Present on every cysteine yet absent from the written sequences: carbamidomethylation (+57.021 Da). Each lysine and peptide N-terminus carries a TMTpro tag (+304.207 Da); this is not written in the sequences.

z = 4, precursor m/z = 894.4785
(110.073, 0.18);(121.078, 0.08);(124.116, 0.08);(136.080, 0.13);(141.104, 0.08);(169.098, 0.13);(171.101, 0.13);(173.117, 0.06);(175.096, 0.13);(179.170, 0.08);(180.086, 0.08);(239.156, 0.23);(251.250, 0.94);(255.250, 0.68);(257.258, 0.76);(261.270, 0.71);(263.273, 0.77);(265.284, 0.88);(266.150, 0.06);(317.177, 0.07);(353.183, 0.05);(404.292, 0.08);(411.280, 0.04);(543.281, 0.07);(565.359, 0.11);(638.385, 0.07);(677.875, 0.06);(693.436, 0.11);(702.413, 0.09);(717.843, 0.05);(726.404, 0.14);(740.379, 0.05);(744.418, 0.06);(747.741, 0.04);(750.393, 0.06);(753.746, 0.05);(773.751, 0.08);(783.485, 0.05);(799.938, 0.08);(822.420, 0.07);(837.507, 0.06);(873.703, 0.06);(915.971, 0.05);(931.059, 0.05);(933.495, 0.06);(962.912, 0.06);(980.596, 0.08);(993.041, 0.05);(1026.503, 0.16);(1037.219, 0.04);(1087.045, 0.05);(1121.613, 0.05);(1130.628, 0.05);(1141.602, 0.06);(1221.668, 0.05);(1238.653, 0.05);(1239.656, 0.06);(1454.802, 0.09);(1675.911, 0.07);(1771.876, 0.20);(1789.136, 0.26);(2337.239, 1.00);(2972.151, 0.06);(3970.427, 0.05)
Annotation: y18 = 2337.239, H immonium = 110.073, b7 = 1026.503, y10(2+) = 726.404, y2 = 565.359, y3 = 702.413, y11(2+) = 799.938, b3 = 638.385, b9 iso1 = 1239.656, y9(2+) = 677.875, y13-18(2+) = 933.495, y14(2+) = 993.041, b9 = 1238.653
Candidates:
- VSFADSDIVPPASTWVFPTLGIMHHNK (0.90)
Modifications: only the fixed ones | Monoisotopic mass: 3573.8939 Da | Precursor error: -2.5 ppm | Explained intensity: 20% | Bond coverage: 9 of 26 | Termini: one end was not made by the enzyme

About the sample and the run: Organism of origin: Cricetulus griseus. The sample: run type: fraction series; strain: CHO-K1 GS; material: cells; extract: tryptic peptides, high pH reversed-phase fraction; fraction: fraction 4. Protease for the digest: trypsin. Data acquired on timsTOF Pro.